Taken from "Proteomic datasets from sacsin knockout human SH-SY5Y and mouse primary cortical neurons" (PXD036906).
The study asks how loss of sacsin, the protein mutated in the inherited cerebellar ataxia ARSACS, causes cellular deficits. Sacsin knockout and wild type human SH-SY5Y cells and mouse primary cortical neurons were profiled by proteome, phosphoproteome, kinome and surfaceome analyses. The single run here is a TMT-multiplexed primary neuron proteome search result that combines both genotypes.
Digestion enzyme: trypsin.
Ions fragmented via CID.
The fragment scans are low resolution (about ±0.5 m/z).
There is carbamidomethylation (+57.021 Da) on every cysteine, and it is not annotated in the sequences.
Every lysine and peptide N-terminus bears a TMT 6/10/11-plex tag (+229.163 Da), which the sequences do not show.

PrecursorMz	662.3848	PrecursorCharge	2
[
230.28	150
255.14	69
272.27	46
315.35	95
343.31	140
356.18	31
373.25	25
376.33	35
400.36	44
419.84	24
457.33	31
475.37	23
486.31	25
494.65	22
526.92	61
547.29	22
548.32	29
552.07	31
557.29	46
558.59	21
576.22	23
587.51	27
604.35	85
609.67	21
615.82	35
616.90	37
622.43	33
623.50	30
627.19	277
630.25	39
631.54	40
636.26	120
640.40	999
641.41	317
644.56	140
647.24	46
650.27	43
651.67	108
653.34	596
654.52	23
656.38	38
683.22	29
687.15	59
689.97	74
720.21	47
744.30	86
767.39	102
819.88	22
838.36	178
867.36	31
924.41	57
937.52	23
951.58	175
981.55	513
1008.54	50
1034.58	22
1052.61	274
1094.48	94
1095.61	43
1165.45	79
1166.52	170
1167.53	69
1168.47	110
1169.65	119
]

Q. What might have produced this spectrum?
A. IGGFYALTPR
Probability correct: 99%

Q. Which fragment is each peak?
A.
- y(2), 272.27
- y(3), 373.25
- y(4), 486.31
- y(5), 557.29
- y(8), 924.41
- y(9), 981.55
- b(1), 343.31
- b(2), 400.36
- b(3), 457.33
- b(4), 604.35
- b(5), 767.39
- b(6), 838.36
- b(7), 951.58
- b(8), 1052.61
- y(2)-NH3, 255.14
- y(3)-NH3, 356.18
- b(8)-H2O, 1034.58
- a(1), 315.35
- p-H2O 2+, 653.34